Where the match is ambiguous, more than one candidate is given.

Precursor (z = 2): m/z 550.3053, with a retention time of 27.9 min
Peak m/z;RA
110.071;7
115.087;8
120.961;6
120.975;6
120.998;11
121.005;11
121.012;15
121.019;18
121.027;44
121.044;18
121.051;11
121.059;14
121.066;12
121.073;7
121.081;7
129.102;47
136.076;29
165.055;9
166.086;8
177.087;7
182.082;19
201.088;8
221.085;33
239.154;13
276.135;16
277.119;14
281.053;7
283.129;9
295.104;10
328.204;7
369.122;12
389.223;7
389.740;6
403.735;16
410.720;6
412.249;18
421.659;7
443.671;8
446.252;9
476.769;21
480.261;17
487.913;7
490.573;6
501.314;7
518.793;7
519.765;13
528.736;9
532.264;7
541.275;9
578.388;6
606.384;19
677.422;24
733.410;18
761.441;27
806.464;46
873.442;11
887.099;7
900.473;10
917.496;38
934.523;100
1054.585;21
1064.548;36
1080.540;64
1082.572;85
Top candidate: AKRHLAEQF, firm
Modifications: none
Elemental formula: C49H78N16O13
Precursor error: +2.4 ppm
Cleavages seen: 5 of 8
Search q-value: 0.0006
Protein match: Serine/threonine-protein kinase VRK1 (VRK1, Q99986)
Protein positions: 15-23
Taxon: Homo sapiens
Observed mass: 1098.596 Da
Ion assignments: 934.52 is b8+, 806.46 is b7+, 917.50 is b8-NH3+, 677.42 is b6+, 606.38 is b5+, 276.14 is y2-H2O+, 403.74 is b7++, 277.12 is y2-NH3+, 900.47 is y7+, 166.09 is y1+, 110.07 is immonium H, 578.39 is a5+

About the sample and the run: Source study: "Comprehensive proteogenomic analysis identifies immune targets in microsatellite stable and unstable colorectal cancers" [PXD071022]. This one is from Homo sapiens. Sample conditions: material: primary tumor tissue (colon); clinical group: colorectal adenocarcinoma; extract: HLA class I peptides (W6/32 immunoprecipitation). Note that the peptides were measured with no protease digestion. The spectra were recorded on Orbitrap Ascend.